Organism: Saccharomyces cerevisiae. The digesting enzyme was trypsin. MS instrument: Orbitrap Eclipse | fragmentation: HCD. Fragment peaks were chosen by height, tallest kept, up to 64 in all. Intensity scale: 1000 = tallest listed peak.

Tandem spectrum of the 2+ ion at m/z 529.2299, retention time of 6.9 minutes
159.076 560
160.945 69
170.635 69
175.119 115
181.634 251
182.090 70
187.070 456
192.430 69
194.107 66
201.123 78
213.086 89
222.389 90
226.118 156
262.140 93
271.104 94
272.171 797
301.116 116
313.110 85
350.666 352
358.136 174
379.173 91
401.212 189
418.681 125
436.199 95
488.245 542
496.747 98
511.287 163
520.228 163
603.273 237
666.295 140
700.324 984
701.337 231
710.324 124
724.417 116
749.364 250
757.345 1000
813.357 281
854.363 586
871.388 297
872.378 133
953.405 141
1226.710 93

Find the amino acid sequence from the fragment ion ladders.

Neutral mass 1056.445 Da (precursor m/z 529.2299, 2+).

Beginning at water plus a proton (19.018), read the y ions from the C-terminus:
y1 175.119: +156.101 = R
y2 272.171: +97.052 = P
y3 401.212: +129.041 = E
y4 488.245: +87.033 = S
y5 603.273: +115.028 = D
y6 700.324: +97.051 = P
y7 757.345: +57.021 = G
y8 871.388: +114.043 = N
From: last y ion; to: whole peptide (MH+); difference: 186.06 = a mass that would fit W, or A + D, or E + G

b ladder as read from the N-terminus, with a proton (1.007) as the base:
b? 187.070: +186.063 = a mass that would fit W, or A + D, or E + G
b? 301.116: +114.046 = N
b? 358.136: +57.020 = G

These singly charged ions give only part of the sequence: [186.063]NGPDSEPR.

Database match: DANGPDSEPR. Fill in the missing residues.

186.063: DA, 186.064 by calculation
The peptide's calculated mass is 1056.447 Da.

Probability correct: 99%
Identified fragments:
175.119 y1
272.171 y2
401.212 y3
488.245 y4
603.273 y5
700.324 y6
350.666 y6²⁺
757.345 y7
379.173 y7²⁺
871.388 y8
436.199 y8²⁺
187.070 b2
301.116 b3
358.136 b4
854.363 y8-NH3
159.076 a2
520.228 parent-H2O²⁺
213.086 int(PD)